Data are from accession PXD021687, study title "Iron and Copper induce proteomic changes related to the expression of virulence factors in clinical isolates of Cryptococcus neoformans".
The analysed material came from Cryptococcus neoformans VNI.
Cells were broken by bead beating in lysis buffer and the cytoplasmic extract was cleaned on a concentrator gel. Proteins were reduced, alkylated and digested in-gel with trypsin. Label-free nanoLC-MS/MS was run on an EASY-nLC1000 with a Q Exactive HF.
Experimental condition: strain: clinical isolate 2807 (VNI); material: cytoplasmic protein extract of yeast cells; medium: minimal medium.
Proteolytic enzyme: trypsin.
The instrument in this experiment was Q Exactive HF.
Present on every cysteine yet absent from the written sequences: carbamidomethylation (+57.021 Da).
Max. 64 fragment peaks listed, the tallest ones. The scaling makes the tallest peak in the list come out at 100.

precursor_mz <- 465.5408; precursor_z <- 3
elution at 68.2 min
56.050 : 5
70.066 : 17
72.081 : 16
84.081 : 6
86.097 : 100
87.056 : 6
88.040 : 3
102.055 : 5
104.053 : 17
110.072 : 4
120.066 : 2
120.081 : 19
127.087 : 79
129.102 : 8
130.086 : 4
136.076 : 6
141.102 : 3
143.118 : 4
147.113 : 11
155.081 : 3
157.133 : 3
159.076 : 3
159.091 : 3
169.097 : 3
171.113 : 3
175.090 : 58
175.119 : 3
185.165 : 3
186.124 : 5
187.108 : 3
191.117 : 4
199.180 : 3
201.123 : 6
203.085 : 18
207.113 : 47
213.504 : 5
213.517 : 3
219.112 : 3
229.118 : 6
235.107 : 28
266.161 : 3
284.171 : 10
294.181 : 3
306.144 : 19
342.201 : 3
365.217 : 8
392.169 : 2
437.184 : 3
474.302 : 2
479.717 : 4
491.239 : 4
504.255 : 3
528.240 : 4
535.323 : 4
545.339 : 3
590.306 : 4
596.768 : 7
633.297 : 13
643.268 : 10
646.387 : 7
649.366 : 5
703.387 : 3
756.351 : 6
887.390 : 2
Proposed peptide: AMSFAMLDEDHK
Reliability: confident, 99%
Close rivals: -
Chemical formula: C59H91N15O20S2
Mass error: -0.0 ppm
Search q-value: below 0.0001
Protein: Glutathione reductase (CNAG_02399, J9VS68)
Precursor neutral mass: 1393.601 Da
Order not fixed by the main ion series: A1-M2, S3-F4, E9-D10
Explained peaks: 84.08 (K-NH3 immonium); 86.10 (L/I immonium); 88.04 (D immonium); 102.06 (E immonium); 104.05 (M immonium); 110.07 (H immonium); 120.08 (F immonium); 129.10 (y1-H2O); 130.09 (y1-NH3); 147.11 (y1); 175.09 (a2); 191.12 (int FA-CO); 201.12 (int LD-CO); 203.09 (b2); 207.11 (int SF-CO); 219.11 (int FA); 229.12 (int LD); 235.11 (int SF); 266.16 (y2-H2O); 284.17 (y2); 306.14 (int SFA); 437.18 (b4); 479.72 (y8^2+); 528.24 (y4); 596.77 (y10^2+); 643.27 (y5); 756.35 (y6); 887.39 (y7)
Apparently also in the isolation window: ARFEEINAVAFK [z=3] - 294.18 (y2); 365.22 (y3); 504.26 (b4); 535.32 (y5); 633.30 (b5); 649.37 (y6)